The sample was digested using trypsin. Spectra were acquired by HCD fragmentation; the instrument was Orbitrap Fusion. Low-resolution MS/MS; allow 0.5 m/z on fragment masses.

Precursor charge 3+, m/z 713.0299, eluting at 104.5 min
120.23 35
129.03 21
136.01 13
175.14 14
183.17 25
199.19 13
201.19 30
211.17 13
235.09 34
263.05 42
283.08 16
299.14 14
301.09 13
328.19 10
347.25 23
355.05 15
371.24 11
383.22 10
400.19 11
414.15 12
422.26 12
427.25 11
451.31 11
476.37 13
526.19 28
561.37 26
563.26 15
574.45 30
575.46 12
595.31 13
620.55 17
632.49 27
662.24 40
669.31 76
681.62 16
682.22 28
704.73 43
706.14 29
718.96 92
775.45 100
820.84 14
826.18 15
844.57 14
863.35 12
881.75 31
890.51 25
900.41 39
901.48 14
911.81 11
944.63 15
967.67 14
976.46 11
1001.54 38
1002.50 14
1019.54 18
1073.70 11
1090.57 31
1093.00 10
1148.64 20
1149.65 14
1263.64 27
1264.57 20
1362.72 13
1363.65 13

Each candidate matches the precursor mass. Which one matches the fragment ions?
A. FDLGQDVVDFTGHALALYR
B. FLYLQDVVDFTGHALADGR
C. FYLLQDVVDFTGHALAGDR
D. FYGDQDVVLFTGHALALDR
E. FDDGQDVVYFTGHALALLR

A = FDLGQDVVDFTGHALALYR. Looking at matched b and y ions, we get 16 for A, 2 for B, 2 for C, 3 for D and 5 for E.

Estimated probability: 99%
Peak identities:
- 775.45: b7
- 263.05: b2
- 900.41: y8 or b17 2+
- 1001.54: y9
- 120.23: immonium F
- 235.09: a2
- 881.75: y16 2+
- 682.22: y12 2+
- 1263.64: y11
- 632.49: y11 2+
- 561.37: b5
- 1148.64: y10
- 1264.57: y11 isotope
- 175.14: y1
- 1149.65: y10 isotope
- 1002.50: y9 isotope
- 1363.65: y12 isotope
- 136.01: immonium Y
- 1362.72: y12
- 422.26: y7 2+ or y11 3+
- 451.31: y3